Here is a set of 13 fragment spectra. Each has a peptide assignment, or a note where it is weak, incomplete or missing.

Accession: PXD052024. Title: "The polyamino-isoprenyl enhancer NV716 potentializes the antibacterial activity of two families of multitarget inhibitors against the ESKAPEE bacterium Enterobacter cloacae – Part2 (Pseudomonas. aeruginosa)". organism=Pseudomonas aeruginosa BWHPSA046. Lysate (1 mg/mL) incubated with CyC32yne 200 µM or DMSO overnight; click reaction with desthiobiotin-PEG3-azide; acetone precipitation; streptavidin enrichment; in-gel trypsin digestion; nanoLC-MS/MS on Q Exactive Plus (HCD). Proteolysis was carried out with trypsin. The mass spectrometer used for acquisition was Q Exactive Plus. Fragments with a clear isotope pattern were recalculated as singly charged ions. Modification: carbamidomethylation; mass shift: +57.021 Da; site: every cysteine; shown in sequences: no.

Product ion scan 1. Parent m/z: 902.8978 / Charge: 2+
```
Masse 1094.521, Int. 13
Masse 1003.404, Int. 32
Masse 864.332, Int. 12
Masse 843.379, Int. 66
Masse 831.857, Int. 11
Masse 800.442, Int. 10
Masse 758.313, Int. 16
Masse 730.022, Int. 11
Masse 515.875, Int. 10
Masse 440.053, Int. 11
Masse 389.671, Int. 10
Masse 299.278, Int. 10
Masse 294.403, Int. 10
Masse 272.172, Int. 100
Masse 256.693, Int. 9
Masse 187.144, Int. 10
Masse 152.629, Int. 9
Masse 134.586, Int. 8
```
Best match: TLSEEELCPQCADPR
Match confidence: 0.60
Alternative assignments: none close
Annotated peaks: 272.17 is y2; 843.38 is y7; 1003.40 is y8; 187.14 is a2

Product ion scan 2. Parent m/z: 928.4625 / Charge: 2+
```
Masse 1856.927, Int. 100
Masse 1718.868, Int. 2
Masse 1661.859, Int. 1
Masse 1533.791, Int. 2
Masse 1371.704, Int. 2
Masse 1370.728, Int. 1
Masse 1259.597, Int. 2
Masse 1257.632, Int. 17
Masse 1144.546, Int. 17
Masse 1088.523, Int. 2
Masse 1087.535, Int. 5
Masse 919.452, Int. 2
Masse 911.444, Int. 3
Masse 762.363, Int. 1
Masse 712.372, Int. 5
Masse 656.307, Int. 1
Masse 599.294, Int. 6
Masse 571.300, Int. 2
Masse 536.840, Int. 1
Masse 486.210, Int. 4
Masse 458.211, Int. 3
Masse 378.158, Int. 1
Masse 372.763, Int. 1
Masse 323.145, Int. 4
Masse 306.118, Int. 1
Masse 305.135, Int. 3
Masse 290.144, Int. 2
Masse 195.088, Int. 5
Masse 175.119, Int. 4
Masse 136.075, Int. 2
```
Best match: HGQYILGPEVTELEDR
Match confidence: 0.99
Alternative assignments: none close
Annotated peaks: 1144.55 is y10; 1257.63 is y11; 599.29 is b5; 195.09 is b2; 712.37 is b6; 1087.54 is y9; 486.21 is b4; 175.12 is y1; 323.15 is b3; 458.21 is a4; 305.14 is b3-H2O; 571.30 is a5; 136.08 is immonium Y; 1533.79 is y13; 1718.87 is y15; 290.14 is y2; 919.45 is precursor-H2O^2+; 1661.86 is y14; 1370.73 is y12; 762.36 is y6; 306.12 is b3-NH3

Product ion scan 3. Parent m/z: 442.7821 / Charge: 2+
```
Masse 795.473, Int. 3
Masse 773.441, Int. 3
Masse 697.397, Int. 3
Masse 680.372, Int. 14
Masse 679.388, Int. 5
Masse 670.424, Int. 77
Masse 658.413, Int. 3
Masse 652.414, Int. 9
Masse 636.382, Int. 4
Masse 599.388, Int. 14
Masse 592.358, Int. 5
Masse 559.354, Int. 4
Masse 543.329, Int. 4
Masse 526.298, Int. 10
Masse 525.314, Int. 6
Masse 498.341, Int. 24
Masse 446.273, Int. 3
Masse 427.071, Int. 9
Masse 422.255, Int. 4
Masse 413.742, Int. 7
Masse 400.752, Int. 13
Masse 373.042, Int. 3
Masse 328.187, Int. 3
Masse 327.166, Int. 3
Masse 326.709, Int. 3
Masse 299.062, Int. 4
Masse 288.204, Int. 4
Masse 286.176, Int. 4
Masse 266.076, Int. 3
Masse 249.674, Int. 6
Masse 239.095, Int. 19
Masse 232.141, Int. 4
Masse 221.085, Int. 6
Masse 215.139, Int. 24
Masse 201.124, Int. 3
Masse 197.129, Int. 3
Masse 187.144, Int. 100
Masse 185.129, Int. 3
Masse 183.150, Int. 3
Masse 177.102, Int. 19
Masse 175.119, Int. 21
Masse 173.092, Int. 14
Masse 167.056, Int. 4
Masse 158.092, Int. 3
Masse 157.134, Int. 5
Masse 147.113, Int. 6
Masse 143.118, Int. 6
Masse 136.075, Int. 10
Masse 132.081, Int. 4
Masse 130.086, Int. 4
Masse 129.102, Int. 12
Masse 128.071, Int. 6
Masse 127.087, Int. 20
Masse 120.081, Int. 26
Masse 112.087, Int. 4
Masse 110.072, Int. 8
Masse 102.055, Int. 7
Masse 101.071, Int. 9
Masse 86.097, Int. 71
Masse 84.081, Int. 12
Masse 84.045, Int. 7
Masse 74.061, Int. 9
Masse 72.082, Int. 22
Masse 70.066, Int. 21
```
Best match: TLATPLLR
Match confidence: 0.98
Alternative assignments: none close
Annotated peaks: 187.14 is a2; 670.42 is y6; 86.10 is immonium L/I; 215.14 is b2; 498.34 is y4; 70.07 is immonium P; 175.12 is y1; 173.09 is int. AT; 599.39 is y5; 652.41 is y6-H2O; 74.06 is a1; 249.67 is y4^2+; 157.13 is int. LA-CO; 286.18 is b3; 288.20 is y2; 112.09 is immonium R-NH3; 185.13 is int. LA; 158.09 is y1-NH3; 326.71 is y6-H2O^2+; 197.13 is b2-H2O

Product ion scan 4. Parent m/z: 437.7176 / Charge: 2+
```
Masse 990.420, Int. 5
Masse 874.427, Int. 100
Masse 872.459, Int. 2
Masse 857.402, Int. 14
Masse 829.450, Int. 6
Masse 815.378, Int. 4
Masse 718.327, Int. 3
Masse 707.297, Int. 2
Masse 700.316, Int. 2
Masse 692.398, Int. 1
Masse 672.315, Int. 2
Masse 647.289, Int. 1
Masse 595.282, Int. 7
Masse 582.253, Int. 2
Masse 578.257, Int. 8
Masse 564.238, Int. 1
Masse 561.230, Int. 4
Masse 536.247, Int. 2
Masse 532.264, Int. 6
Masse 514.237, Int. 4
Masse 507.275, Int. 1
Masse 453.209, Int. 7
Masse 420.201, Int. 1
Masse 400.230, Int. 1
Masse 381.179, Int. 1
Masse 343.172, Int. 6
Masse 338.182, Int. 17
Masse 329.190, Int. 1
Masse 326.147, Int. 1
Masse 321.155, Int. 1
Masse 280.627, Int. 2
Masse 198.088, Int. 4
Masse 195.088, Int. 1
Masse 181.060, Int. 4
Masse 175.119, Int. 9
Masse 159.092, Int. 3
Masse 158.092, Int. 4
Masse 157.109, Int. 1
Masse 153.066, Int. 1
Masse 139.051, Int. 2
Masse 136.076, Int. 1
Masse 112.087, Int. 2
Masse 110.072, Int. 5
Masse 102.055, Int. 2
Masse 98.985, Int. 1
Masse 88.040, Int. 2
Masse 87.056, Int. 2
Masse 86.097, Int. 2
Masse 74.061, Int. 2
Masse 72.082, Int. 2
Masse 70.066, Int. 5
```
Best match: RADNGWR
Match confidence: 0.90
Alternative assignments: none close
Annotated peaks: 874.43 is precursor; 175.12 is y1; 532.26 is y4; 343.17 is b3; 514.24 is b5; 158.09 is y1-NH3; 718.33 is y6; 159.09 is immonium W; 88.04 is immonium D; 87.06 is immonium N; 700.32 is b6; 112.09 is immonium R-NH3; 157.11 is y1-H2O; 647.29 is y5; 326.15 is b3-NH3

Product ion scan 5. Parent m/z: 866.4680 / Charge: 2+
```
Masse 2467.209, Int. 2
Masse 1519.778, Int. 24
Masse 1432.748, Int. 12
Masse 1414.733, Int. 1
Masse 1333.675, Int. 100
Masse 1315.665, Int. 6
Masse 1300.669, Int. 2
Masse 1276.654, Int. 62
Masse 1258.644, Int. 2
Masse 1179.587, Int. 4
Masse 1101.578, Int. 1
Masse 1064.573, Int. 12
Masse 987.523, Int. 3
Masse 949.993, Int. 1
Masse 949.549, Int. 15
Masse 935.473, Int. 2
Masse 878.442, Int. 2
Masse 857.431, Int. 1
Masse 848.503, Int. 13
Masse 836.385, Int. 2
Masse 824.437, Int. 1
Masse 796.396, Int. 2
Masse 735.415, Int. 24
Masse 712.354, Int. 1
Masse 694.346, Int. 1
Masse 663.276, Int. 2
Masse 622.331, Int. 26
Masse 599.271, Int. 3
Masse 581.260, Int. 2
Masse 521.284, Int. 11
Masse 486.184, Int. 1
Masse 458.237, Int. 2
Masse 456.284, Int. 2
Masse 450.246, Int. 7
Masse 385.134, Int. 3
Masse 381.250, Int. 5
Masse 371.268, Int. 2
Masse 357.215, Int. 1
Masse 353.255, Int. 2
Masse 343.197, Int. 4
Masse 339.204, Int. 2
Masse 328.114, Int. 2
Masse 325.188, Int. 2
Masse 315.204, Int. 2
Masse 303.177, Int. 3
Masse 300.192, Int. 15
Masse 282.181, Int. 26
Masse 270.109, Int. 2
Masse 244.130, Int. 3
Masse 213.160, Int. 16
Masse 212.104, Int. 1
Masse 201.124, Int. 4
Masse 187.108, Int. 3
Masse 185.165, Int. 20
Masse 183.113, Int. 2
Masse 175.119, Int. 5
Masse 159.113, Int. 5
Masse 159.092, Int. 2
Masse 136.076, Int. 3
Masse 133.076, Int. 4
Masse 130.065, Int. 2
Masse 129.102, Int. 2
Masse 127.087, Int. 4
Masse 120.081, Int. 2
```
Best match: VISVGPDDTLLTAFQR
Match confidence: 0.99
Alternative assignments: none close
Annotated peaks: 1333.68 is y12; 1276.65 is y11; 622.33 is y5; 282.18 is b3-H2O; 1519.78 is y14; 735.42 is y6; 185.17 is a2; 213.16 is b2; 949.55 is y8; 300.19 is b3; 848.50 is y7; 1064.57 is y9; 1432.75 is y13; 521.28 is y4; 450.25 is y3; 1315.67 is y12-H2O; 159.11 is int. SV-CO; 381.25 is b4-H2O; 175.12 is y1; 201.12 is int. IS; 385.13 is int. GPDD; 244.13 is int. SVG; 187.11 is int. SV; 303.18 is y2; 270.11 is int. GPD; 120.08 is immonium F; 328.11 is int. PDD; 1258.64 is y11-H2O; 183.11 is int. IS-H2O; 456.28 is b5; 1414.73 is y13-H2O; 357.22 is int. ISVG

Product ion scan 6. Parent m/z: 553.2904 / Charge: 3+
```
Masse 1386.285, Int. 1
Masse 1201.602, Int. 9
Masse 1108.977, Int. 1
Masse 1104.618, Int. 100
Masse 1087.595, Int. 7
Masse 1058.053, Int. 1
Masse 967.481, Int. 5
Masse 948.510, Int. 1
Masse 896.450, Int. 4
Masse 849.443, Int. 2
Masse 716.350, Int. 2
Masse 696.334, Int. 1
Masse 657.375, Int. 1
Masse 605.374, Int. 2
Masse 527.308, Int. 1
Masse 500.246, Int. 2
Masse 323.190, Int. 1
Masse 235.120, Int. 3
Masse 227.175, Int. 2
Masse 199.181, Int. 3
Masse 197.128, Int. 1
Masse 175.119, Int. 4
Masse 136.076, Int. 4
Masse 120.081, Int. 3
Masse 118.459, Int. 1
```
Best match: ILTEPHASLTEQYR
Match confidence: 0.99
Alternative assignments: none close
Annotated peaks: 1201.60 is y10; 967.48 is y8; 136.08 is immonium Y; 175.12 is y1; 896.45 is y7; 199.18 is a2; 849.44 is b8; 716.35 is y12^2+; 227.18 is b2; 696.33 is y5

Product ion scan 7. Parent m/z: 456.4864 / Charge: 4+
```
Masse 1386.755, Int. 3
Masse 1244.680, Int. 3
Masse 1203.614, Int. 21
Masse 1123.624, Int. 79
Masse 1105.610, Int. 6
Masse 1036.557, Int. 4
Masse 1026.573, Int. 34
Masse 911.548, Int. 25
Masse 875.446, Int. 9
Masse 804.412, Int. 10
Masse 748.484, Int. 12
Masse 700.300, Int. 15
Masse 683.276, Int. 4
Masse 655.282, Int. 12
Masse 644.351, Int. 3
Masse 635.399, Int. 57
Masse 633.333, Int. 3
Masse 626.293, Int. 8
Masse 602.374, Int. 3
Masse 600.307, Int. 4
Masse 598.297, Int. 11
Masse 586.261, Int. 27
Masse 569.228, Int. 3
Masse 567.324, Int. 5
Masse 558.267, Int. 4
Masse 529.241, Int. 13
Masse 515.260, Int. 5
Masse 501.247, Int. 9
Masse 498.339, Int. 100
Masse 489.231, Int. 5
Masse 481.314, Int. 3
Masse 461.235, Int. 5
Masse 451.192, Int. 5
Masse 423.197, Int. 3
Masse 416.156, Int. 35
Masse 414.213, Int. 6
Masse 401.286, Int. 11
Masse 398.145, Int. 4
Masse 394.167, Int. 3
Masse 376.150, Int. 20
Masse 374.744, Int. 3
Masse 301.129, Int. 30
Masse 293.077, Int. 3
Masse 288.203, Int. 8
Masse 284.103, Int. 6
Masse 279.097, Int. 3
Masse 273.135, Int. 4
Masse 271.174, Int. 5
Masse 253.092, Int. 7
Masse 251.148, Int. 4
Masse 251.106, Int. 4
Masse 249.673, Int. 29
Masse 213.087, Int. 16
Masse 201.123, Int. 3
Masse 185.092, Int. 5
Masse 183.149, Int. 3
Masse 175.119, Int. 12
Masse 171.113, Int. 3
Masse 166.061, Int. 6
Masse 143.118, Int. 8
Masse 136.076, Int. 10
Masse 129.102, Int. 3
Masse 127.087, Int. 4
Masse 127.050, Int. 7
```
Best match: YHDLGNPDYLHPLLR
Match confidence: 0.99
Alternative assignments: none close
Annotated peaks: 498.34 is y4; 1123.62 is y9; 635.40 is y5; 416.16 is b3; 1026.57 is y8; 301.13 is b2; 249.67 is y4^2+; 586.26 is b5; 911.55 is y7; 376.15 is int. PDY; 213.09 is int. PD; 700.30 is b6; 529.24 is b4; 175.12 is y1; 748.48 is y6; 401.29 is y3; 136.08 is immonium Y; 501.25 is a4; 288.20 is y2; 626.29 is int. PDYLH; 143.12 is int. LG-CO; 253.09 is int. HD; 1105.61 is y9-H2O; 414.21 is int. YLH; 489.23 is int. PDYL; 185.09 is int. PD-CO; 271.17 is y2-NH3; 251.15 is int. LH; 683.28 is b6-NH3; 398.15 is b3-H2O; 273.14 is a2; 558.27 is a5; 279.10 is int. DY; 423.20 is int. HDLG; 374.74 is y6^2+; 481.31 is y4-NH3; 171.11 is int. LG

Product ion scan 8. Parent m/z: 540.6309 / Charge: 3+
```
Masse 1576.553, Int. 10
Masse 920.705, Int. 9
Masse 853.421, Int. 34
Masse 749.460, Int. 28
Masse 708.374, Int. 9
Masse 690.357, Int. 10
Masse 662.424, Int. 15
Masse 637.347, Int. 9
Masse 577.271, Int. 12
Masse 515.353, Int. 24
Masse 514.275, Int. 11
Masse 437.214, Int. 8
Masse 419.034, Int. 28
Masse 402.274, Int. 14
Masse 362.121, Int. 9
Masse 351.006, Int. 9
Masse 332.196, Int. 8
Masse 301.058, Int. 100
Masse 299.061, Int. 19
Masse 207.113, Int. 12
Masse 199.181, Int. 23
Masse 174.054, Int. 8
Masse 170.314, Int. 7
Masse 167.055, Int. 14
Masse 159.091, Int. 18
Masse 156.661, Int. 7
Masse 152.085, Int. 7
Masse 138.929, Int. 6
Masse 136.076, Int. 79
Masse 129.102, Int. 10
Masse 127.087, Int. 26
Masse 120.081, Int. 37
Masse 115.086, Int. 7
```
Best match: IAHDISAYSFIALAK
Match confidence: 0.90
Alternative assignments: none close
Annotated peaks: 136.08 is immonium Y; 120.08 is immonium F; 853.42 is b8-H2O; 749.46 is y7; 515.35 is y5; 662.42 is y6; 402.27 is y4; 690.36 is b7-H2O; 129.10 is y1-H2O; 708.37 is b7; 332.20 is int. FIA; 437.21 is b4

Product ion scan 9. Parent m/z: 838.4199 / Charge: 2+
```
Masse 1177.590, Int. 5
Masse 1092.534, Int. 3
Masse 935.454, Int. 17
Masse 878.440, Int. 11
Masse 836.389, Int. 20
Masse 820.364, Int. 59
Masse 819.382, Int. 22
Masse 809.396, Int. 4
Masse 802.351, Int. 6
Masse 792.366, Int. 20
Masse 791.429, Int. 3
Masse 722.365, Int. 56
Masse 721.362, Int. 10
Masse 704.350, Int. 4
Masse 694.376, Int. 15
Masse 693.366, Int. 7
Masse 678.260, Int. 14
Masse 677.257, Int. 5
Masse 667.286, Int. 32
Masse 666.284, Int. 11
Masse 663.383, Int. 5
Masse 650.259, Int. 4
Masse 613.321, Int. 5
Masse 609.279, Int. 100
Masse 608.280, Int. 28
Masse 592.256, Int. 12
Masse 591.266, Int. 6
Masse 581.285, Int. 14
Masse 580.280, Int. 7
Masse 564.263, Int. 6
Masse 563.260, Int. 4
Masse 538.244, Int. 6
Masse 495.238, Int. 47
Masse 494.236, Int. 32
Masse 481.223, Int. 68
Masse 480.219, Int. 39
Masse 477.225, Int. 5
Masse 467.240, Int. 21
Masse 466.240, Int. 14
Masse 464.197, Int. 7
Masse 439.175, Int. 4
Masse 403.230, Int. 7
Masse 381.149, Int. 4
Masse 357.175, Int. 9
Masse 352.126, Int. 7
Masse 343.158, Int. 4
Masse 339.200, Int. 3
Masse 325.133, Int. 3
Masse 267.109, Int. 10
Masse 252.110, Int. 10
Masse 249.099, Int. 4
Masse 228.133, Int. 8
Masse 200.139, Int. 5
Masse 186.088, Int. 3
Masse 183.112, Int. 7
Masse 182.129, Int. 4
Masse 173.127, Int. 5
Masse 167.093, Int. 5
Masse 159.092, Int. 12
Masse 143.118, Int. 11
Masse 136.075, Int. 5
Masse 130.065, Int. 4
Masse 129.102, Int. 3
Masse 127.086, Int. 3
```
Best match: ELVENDRVIGGMSEK
Match confidence: 0.60
Alternative assignments: none close
Annotated peaks: 494.24 is y4; 608.28 is y6; 721.36 is y7; 129.10 is y1-H2O

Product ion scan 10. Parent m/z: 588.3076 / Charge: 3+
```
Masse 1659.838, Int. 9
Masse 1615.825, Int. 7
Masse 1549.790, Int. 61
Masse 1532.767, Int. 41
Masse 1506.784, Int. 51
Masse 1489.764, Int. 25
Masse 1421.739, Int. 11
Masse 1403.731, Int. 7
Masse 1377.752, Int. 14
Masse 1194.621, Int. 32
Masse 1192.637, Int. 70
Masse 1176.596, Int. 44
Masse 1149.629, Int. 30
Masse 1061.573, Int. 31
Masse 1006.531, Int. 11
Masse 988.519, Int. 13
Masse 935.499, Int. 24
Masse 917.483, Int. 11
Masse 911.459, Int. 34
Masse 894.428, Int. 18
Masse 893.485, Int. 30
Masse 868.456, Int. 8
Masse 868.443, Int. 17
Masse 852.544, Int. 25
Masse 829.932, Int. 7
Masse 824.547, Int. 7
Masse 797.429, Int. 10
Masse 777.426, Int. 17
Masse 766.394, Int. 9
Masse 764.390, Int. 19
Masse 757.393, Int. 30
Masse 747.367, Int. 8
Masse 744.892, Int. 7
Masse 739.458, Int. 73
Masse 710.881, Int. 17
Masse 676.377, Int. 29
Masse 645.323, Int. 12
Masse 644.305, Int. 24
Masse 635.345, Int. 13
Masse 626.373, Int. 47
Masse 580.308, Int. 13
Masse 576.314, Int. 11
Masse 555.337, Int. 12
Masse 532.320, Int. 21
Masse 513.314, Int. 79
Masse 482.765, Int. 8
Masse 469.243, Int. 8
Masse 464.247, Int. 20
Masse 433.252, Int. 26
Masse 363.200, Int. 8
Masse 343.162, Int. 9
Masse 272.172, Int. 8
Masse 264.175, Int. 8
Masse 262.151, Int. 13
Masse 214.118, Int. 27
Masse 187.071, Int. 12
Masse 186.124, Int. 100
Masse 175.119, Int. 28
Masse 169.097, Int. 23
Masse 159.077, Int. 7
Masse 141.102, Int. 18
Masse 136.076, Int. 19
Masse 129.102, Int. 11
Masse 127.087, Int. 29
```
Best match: M[+15.9949]PLGSAALAGTTYPIQR
Match confidence: 0.90
Alternative assignments: none close
Annotated peaks: 513.31 is y4; 757.39 is b8; 676.38 is y5; 175.12 is y1; 644.31 is b7; 935.50 is y8; 136.08 is immonium Y; 777.43 is y6; 988.52 is y9-H2O; 580.31 is b7-CH4SO; 917.48 is y8-H2O; 1006.53 is y9

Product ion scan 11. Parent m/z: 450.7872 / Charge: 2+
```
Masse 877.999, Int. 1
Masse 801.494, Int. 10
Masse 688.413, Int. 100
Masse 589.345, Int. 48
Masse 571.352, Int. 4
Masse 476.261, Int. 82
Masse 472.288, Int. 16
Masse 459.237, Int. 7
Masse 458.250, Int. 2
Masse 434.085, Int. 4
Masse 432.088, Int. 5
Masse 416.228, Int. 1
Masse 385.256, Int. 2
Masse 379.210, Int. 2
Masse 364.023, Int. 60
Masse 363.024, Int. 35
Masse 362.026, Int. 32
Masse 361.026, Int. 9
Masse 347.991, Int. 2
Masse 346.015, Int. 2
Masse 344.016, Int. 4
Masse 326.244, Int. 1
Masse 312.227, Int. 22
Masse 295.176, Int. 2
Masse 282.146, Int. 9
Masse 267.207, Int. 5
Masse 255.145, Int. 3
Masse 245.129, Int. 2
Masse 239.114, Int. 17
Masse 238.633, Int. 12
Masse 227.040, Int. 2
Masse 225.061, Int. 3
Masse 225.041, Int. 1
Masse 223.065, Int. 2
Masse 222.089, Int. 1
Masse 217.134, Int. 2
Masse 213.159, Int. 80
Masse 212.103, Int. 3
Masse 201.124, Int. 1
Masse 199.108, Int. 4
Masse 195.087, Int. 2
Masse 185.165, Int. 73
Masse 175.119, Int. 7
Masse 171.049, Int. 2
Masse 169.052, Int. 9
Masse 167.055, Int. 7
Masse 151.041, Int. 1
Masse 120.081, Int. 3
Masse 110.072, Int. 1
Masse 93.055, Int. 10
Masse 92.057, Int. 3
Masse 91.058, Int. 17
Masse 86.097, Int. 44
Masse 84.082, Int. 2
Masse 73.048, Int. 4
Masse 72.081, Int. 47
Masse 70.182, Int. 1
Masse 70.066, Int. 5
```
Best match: VLVLPFGR
Match confidence: 0.99
Alternative assignments: none close
Annotated peaks: 688.41 is y6; 476.26 is y4; 213.16 is b2; 185.17 is a2; 589.35 is y5; 72.08 is immonium V; 86.10 is immonium L/I; 312.23 is b3; 238.63 is y4^2+; 801.49 is y7; 459.24 is y4-NH3; 175.12 is y1; 70.07 is immonium P; 120.08 is immonium F; 245.13 is int. PF; 295.18 is y5^2+; 458.25 is y4-H2O; 379.21 is y3; 217.13 is int. PF-CO; 326.24 is int. LVL

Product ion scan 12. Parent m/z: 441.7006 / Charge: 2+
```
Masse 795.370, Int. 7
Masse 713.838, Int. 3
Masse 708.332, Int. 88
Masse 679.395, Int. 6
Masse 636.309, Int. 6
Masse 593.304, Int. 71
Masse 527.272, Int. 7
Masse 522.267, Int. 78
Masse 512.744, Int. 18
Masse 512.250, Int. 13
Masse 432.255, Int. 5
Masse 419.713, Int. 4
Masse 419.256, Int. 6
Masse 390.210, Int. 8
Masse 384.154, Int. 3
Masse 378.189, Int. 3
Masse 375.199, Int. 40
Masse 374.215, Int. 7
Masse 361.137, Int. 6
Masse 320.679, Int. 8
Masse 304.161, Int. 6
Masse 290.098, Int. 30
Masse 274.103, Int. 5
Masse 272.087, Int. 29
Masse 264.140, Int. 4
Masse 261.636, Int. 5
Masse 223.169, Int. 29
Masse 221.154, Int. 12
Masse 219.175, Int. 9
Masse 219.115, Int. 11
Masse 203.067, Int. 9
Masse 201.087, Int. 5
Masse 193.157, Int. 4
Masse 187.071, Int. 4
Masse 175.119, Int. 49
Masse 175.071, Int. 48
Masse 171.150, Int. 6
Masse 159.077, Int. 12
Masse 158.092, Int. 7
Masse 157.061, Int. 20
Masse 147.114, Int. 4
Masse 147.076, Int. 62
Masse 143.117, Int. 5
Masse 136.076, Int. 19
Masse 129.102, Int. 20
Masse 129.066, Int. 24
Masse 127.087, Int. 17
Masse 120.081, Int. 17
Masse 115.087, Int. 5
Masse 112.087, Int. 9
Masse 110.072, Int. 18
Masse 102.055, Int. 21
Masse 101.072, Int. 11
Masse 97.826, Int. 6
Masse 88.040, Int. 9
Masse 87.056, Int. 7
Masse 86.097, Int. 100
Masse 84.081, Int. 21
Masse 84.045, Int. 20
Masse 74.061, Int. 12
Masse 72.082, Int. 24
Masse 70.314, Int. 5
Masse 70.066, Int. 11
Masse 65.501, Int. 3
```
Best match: SSDAFAER
Match confidence: 0.99
Alternative assignments: none close
Annotated peaks: 708.33 is y6; 522.27 is y4; 593.30 is y5; 147.08 is a2; 175.12 is y1; 175.07 is b2; 375.20 is y3; 290.10 is b3; 272.09 is b3-H2O; 102.06 is immonium E; 157.06 is b2-H2O; 84.05 is immonium E-H2O; 120.08 is immonium F; 159.08 is int. DA-CO; 203.07 is int. SD; 88.04 is immonium D; 112.09 is immonium R-NH3; 795.37 is y7; 158.09 is y1-NH3; 304.16 is y2; 361.14 is b4; 201.09 is int. AE; 274.10 is int. SDA; 261.64 is y4^2+; 187.07 is int. DA

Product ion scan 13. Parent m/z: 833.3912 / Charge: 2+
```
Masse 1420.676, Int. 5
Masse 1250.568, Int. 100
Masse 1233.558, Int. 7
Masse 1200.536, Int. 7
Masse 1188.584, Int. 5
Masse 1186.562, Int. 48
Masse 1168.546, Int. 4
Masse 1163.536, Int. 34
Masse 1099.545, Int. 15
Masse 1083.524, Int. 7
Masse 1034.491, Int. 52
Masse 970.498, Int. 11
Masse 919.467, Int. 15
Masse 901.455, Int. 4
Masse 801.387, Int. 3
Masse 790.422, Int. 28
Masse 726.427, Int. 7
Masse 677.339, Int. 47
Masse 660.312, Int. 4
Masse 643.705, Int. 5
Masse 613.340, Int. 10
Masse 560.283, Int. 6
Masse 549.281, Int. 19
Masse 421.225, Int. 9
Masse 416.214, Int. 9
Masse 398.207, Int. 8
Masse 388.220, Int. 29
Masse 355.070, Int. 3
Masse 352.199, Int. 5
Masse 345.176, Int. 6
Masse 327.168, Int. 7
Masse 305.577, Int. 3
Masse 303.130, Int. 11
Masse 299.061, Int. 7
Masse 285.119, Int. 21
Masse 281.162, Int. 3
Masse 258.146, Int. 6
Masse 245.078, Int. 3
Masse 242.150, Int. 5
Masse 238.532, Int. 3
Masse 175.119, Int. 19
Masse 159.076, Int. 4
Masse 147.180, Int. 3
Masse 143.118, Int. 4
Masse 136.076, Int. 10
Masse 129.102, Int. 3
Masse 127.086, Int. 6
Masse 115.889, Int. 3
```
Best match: ASSGLSEDEIQQM[+15.9949]VR
Match confidence: 0.99
Alternative assignments: none close
Annotated peaks: 1250.57 is y10; 1034.49 is y8; 1186.56 is y10-CH4SO; 677.34 is y5; 1163.54 is y9; 388.22 is a5; 790.42 is y6; 285.12 is b4-H2O; 175.12 is y1; 549.28 is y4; 1099.55 is y9-CH4SO; 919.47 is y7; 970.50 is y8-CH4SO; 303.13 is b4; 613.34 is y5-CH4SO; 416.21 is b5; 421.23 is y3; 398.21 is b5-H2O; 726.43 is y6-CH4SO; 258.15 is int. SGL; 345.18 is int. SSGL; 1420.68 is y12; 242.15 is int. IQ; 901.46 is y7-H2O; 159.08 is b2; 660.31 is y5-NH3; 801.39 is precursor-CH4SO^2+; 245.08 is int. ED